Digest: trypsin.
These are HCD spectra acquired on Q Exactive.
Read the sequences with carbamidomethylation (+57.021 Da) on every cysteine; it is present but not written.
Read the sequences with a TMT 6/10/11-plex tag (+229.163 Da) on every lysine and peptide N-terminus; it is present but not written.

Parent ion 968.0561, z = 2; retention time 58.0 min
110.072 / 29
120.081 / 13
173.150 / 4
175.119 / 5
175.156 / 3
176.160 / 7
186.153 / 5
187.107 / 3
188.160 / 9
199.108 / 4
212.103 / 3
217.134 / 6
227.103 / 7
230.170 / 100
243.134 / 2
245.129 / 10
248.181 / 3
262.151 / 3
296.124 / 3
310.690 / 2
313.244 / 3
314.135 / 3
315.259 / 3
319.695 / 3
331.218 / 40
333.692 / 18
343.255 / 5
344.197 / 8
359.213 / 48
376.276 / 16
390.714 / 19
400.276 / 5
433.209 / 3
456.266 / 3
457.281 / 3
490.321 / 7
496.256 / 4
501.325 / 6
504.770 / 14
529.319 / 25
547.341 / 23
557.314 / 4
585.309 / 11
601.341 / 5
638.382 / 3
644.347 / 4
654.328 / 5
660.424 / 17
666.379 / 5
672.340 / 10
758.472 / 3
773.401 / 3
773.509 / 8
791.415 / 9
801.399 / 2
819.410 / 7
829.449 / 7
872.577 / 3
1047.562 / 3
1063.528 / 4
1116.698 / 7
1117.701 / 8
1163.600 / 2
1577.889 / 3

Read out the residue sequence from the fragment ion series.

Precursor: m/z 968.0561; charge: 2+; neutral mass: 1934.098 Da.

y ions read from the C-terminal end; the starting point is water plus a proton (19.018):
y1 376.276: +357.258 = K(+229.16)
y2 490.321: +114.045 = N
y3 547.341: +57.020 = G
y4 660.424: +113.083 = L/I
y5 773.509: +113.085 = L/I
y6 872.577: +99.068 = V
y8 1116.698: +244.121 = maybe F + P, or L/I + M; order not shown
MH+ - last y ion: 818.41 = an unassigned stretch

For the b series, read from the N-terminus and start from a proton (1.007):
b1 359.213: +358.206 = E with the terminal +229.16
b2 456.266: +97.053 = P
b3 585.309: +129.043 = E
b4 672.340: +87.031 = S
b5 819.410: +147.070 = F
b7 1063.528: +244.118 = maybe F + P, or L/I + M; order not shown

Result: EPESF[gap 244.118]VLLGNK, incomplete where a mass is shown. Leu and Ile weigh the same, so both are written L.

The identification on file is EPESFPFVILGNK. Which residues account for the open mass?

244.118 Da is PF, whose residues add up to 244.121.
Total: 1934.092 Da calculated, 1934.098 Da from the precursor.

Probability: 99%
Ion assignments: y(1) +K = 376.276, y(2) +N = 490.321, y(3) +G = 547.341, y(4) +L = 660.424, y(5) +I = 773.509, y(6) +V = 872.577, y(8) +PF = 1116.698, b(1) +E = 359.213, b(2) +P = 456.266, b(3) +E = 585.309, b(4) +S = 672.340, b(5) +F = 819.410, b(7) +PF = 1063.528, b(4)-18 = 654.328, b(5)-18 = 801.399, a(1) = 331.218, a(3) = 557.314, a(4) = 644.347, a(5) = 791.415, internal-PES-18 = 296.124, internal-PES = 314.135, internal-PFV = 344.197, internal-PFVI = 457.281, imm F = 120.081, tag ion = 230.170, y(8) 13C = 1117.701